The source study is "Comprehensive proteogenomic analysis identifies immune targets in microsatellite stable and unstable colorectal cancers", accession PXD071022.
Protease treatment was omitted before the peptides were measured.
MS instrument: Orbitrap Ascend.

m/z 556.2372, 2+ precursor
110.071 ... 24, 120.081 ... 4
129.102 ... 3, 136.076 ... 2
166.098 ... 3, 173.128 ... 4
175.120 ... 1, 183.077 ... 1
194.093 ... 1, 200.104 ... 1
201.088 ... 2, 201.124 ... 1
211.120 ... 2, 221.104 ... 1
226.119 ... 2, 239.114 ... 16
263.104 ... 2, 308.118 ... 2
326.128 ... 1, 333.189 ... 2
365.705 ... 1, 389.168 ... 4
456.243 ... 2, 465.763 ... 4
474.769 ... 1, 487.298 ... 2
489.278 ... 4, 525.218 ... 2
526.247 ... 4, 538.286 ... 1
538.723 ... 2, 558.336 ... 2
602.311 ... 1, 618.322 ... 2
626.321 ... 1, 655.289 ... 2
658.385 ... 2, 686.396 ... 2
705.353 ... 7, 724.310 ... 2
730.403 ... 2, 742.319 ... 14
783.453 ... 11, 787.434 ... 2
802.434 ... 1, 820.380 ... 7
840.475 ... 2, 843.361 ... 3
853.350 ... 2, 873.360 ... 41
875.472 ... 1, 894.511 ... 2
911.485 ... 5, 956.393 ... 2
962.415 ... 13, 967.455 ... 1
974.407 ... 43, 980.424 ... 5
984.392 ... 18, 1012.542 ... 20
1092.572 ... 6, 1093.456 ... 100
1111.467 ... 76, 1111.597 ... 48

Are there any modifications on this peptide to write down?
No, none.

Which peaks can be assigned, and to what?
110.07 = imm. H | 136.08 = imm. Y | 211.12 = a2 | 221.10 = b2-18 | 239.11 = b2 | 526.25 = y4 | 655.29 = y5 | 724.31 = y6-18 | 742.32 = y6 | 873.36 = y7 | 956.39 = y8-18 | 962.42 = b8 | 974.41 = y8 | 1111.47 = precursor

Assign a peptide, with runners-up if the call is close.
HTMSEYGRM [99%]
Probable co-eluting peptide: VPQEAQKIQA [z=2] - 658.39 = y6 | 787.43 = y7 | 894.51 = b8 | 1012.54 = y9